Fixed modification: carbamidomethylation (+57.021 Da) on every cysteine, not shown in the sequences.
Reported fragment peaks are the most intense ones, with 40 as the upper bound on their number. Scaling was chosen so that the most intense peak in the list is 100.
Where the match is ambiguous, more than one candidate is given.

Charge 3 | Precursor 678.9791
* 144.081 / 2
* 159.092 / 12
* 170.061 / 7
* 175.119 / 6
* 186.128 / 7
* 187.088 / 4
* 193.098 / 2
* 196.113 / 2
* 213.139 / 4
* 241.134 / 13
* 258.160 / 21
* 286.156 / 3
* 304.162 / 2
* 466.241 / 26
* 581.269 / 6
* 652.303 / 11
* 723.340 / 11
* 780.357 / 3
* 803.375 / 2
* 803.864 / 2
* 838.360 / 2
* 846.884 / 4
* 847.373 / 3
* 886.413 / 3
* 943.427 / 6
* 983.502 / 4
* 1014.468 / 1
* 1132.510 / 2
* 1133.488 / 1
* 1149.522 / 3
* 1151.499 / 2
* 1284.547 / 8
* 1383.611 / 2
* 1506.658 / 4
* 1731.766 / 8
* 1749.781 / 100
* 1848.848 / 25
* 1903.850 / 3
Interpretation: WVGSVNELNAGYAADGYAR and a sodium ion in place of a proton (+21.982 Da), position not fixed by the fragments 90%
Protein match: Pyruvate decarboxylase (BJF96_g10023, A0A2J8D0J1); Protein's organism: Verticillium dahliae
Peak assignments: 159.092 = imm W, 175.119 = y1, 258.160 = a2, 286.156 = b2, 466.241 = y4, 581.269 = y5, 652.303 = y6, 723.340 = y7, 803.375 = y15++, 838.360 = y16-NH3++, 846.884 = y16++, 886.413 = y8, 943.427 = y9, 1014.468 = y10, 1132.510 = b11-NH3, 1149.522 = b11, 1383.611 = b13, 1506.658 = y14, 1731.766 = y17-H2O, 1749.781 = y17, 1848.848 = y18

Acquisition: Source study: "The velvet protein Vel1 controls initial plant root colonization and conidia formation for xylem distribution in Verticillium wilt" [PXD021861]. The sample material stems from Verticillium dahliae JR2. Mycelium grown 72 h in potato dextrose medium; lysate GFP-Trap pull-down, glycine elution, chloroform-methanol precipitation, RapiGest, trypsin digestion, StageTip cleanup; nanoLC on PepMap C18 50 cm column, Q Exactive HF, HCD, label-free quantification. Conditions of this sample: strain: JR2; material: mycelium; medium: potato dextrose medium; time: 72 h growth; extract: GFP-Trap affinity pull-down. Enzymatic digestion was performed using trypsin. These spectra were measured on Q Exactive HF. Fragments with a clear isotope pattern were recalculated as singly charged ions.